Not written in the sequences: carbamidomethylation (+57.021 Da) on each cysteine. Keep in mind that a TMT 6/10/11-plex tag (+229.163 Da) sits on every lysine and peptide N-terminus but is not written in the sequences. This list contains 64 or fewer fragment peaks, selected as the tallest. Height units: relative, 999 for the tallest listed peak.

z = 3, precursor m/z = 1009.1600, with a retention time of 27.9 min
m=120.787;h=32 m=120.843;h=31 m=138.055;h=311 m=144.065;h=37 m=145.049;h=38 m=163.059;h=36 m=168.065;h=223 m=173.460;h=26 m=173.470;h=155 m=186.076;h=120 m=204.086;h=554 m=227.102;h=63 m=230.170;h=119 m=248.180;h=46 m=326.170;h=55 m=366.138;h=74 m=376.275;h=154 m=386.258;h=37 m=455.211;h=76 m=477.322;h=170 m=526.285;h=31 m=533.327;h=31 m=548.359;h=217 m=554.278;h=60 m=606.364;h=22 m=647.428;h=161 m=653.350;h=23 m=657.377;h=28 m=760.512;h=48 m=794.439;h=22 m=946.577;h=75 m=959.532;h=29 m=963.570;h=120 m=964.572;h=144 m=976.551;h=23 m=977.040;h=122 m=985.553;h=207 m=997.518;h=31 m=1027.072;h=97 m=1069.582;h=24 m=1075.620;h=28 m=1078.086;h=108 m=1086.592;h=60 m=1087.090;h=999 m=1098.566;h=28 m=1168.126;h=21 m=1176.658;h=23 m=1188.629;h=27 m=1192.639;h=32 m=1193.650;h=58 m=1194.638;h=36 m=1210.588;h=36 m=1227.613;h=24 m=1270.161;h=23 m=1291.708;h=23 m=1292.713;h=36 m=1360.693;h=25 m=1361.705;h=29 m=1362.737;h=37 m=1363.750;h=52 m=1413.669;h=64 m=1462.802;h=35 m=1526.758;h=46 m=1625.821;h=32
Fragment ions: 138.055 HexNAc fragment oxonium, 144.065 HexNAc fragment oxonium, 168.065 HexNAc-2H2O oxonium, 186.076 HexNAc-H2O oxonium, 204.086 HexNAc oxonium, 230.170 cleaved tag, 366.138 HexHexNAc oxonium, 376.275 y1, 386.258 b2, 477.322 y2, 533.327 b3, 548.359 y3, 647.428 y4, 760.512 y5, 794.439 b5, 946.577 y7, 985.553 Y0++, 1075.620 y8, 1087.090 Y1++, 1176.658 y9, 1188.629 Y2++, 1210.588 b9
Match: GVFN[+1054.3700]FTEGEIVATK as its M+1 isotope
Confidence: 90%
Intensity explained: 64%; Cleavages seen: 10 of 13; Observed mass: 3024.458 Da (M+1 peak); Stretches of unproven order: G1-V2, N4-F5, G8-E9

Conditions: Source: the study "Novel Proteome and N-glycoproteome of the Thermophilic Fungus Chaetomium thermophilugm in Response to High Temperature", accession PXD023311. Species: Thermochaetoides thermophila. Experimental condition: strain: CGMCC 3.17990; material: mycelium; medium: CCM medium; time: 3 days growth; temperature: 30, 50 and 55 °C mixed in one TMT set; fraction: 4. enzyme=trypsin. Fragmentation by HCD; spectra measured on Q Exactive Plus.